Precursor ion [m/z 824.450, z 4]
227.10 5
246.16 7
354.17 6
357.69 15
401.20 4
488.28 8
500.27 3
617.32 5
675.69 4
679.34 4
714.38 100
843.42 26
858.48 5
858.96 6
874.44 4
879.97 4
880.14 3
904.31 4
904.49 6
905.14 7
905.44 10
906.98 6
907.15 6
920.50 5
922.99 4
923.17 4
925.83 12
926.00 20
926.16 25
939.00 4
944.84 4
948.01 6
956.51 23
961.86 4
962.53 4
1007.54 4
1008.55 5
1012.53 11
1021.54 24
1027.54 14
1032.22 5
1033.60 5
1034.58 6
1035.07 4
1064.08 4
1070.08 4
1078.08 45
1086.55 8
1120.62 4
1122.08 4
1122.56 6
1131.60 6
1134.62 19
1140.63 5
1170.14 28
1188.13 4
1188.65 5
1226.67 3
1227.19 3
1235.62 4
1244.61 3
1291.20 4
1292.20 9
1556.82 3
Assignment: VTAEVVLAHLGGGSTSRATSFLLALEPELEAR [99%]
Modifications: none; Chemical formula: C145H240N40O47; Calculated monoisotopic mass: 3293.7620 Da; Bond coverage: 17 of 31; Source protein: Dolichyl-diphosphooligosaccharide--protein glycosyltransferase subunit 1 (RPN1, P04843); Location: 49-80; Organism: Homo sapiens; Residues the ladder does not order: V1-T2, V6-H9, G11-T19, L29-E30, A31-R32
Ion assignments: 227.10 int. EP, 246.16 y2+, 357.69 y6++, 401.20 b4+, 488.28 y4+, 500.27 b5+, 617.32 y5+, 714.38 y6+, 843.42 y7+, 904.49 b19++, 939.00 b20-H2O++, 948.01 b20++, 956.51 y8+, 1008.55 y29+++, 1012.53 b21-H2O++, 1021.54 b21++, 1027.54 y9+, 1032.22 y30+++, 1033.60 b10+, 1078.08 b22++, 1131.60 y22++, 1134.62 b23++, 1140.63 y10+, 1170.14 b24++, 1188.13 y23++, 1226.67 b25++, 1291.20 b26++

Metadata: Sample: Homo sapiens. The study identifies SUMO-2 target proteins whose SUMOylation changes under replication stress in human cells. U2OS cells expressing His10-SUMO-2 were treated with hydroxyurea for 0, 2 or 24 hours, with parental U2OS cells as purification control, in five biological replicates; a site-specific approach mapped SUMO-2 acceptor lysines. Sample conditions: strain: U2OS; treatment: untreated; time: 0 h; extract: His10-SUMO-2 conjugate purification (denaturing). Peptides were produced with trypsin as the protease. Fragmented using HCD.